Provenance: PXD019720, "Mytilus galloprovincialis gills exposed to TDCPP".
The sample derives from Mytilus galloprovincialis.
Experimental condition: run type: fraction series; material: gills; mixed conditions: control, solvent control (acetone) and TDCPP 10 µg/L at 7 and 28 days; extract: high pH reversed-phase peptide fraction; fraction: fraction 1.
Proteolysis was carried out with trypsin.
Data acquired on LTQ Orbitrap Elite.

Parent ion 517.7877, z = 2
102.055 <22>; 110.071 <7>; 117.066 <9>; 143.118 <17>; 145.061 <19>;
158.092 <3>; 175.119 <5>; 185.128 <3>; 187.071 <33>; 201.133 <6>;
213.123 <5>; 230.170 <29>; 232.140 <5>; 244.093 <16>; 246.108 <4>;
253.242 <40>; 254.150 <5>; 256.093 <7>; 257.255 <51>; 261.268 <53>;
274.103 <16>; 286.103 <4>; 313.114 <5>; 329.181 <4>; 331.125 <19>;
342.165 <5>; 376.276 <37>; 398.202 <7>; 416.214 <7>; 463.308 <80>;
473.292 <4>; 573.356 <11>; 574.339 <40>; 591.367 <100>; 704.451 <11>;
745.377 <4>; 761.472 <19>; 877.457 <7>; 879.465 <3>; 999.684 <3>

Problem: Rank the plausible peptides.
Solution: SGEGIQSK(tmt)
Confidence: 0.99

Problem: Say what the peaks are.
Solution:
mz,ion
102.055,imm(E)
117.066,a(2)
145.061,b(2)
187.071,int GE
230.170,cleaved tag
244.093,int GEG
246.108,a(3)
256.093,b(3)-H2O
274.103,b(3)
313.114,b(4)-H2O
329.181,int IQS
331.125,b(4)
376.276,y(1)
463.308,y(2)
573.356,y(3)-H2O
574.339,y(3)-NH3
591.367,y(3)
704.451,y(4)
761.472,y(5)

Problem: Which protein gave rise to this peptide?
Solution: Uncharacterized protein (MGAL_10B005571, A0A8B6DK78), residues 99 to 106 (other genes whose proteins hold it: 1).

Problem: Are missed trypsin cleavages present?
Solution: No, none.

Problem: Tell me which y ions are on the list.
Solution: y1, y2, y3, y4 and y5.